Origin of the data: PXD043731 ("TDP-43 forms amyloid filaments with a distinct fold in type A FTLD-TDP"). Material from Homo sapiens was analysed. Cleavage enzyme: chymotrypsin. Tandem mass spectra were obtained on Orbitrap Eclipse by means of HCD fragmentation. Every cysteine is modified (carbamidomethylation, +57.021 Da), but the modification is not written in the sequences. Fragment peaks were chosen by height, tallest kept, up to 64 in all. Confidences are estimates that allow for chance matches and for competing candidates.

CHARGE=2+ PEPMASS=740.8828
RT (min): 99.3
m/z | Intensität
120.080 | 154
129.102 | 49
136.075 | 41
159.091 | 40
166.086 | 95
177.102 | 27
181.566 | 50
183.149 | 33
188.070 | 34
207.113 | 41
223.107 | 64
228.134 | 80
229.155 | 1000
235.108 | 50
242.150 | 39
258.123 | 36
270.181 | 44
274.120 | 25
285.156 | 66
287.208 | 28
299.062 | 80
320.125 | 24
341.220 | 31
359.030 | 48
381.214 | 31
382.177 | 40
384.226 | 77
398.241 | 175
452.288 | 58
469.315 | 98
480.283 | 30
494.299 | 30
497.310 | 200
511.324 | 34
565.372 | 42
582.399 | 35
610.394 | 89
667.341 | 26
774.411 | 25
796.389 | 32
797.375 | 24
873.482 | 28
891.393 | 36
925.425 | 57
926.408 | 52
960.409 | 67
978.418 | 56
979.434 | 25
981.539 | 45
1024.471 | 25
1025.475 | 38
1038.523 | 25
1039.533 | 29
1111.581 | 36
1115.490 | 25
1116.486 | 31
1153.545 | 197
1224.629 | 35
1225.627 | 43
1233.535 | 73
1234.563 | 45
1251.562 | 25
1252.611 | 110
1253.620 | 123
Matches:
  KVFYEEELDVPL: 0.99
Precursor error: +0.9 ppm
Explained intensity: 40%
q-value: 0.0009
Source protein: Cytoplasmic dynein 1 heavy chain 1 (DYNC1H1, Q14204)
Position in protein: 2898-2909
Organism: Homo sapiens
Observed mass: 1479.751 Da
Order taken from the database: K1-E5, P11-L12
Ions assigned:
229.16  y2
667.34  b5
796.39  b6
925.43  b7
1038.52  b8
1153.55  b9
1252.61  b10
120.08  immonium F
136.08  immonium Y
1039.53  b8 isotope
1253.62  b10 isotope